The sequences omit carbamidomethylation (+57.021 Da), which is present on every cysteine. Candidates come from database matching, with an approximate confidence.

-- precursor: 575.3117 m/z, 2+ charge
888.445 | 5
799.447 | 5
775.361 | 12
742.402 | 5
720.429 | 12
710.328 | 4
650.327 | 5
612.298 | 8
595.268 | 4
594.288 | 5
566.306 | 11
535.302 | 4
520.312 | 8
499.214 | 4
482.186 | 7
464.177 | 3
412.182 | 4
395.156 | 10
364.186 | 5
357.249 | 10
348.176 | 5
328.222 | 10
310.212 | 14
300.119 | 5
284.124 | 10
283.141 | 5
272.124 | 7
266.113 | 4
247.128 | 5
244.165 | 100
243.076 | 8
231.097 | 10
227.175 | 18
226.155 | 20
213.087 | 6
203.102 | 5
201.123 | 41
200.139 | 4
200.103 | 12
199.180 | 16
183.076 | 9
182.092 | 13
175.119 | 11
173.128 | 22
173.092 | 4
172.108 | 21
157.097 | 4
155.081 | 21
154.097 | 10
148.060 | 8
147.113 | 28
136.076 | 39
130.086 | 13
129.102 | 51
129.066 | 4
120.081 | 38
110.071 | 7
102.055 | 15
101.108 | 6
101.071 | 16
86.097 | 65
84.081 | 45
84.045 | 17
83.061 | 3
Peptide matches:
- QATESIYLPK (prob. 99%)
Monoisotopic mass: 1148.6077 Da
Matched intensity: 74%
Source protein: Metal-dependent carboxypeptidase (VSAL_I1800, B6ENJ5)
Location: 189-198
Identified fragments:
  147.113 y1
  244.165 y2
  357.249 y3
  520.312 y4
  720.429 y6
  200.103 b2
  129.102 y1-H2O
  130.086 y1-NH3
  226.155 y2-H2O
  182.092 b2-H2O
  183.076 b2-NH3
  283.141 b3-H2O
  284.124 b3-NH3
  412.182 b4-H2O
  499.214 b5-H2O
  612.298 b6-H2O
  775.361 b7-H2O
  888.445 b8-H2O
  101.071 a1
  172.108 a2
  566.306 parent-H2O++
  155.081 internal AT-H2O
  173.092 internal AT
  173.128 internal SI-CO
  201.123 internal SI
  203.102 internal TE-CO
  213.087 internal TE-H2O
  231.097 internal TE
  364.186 internal SIY
  84.045 E-H2O immonium
  84.081 K-NH3 immonium
  86.097 L/I immonium
  101.108 K immonium
  102.055 E immonium
  136.076 Y immonium

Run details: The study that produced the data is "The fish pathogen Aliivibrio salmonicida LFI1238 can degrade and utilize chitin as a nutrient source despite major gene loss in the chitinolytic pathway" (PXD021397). The sample was prepared from Aliivibrio salmonicida LFI1238. Sample conditions: strain: LFI1238; medium: minimal medium with 1% beta-chitin as sole carbon source; time: mid-exponential phase. Proteolysis: trypsin. Mass spectrometer: Q Exactive. Fragmentation method: HCD.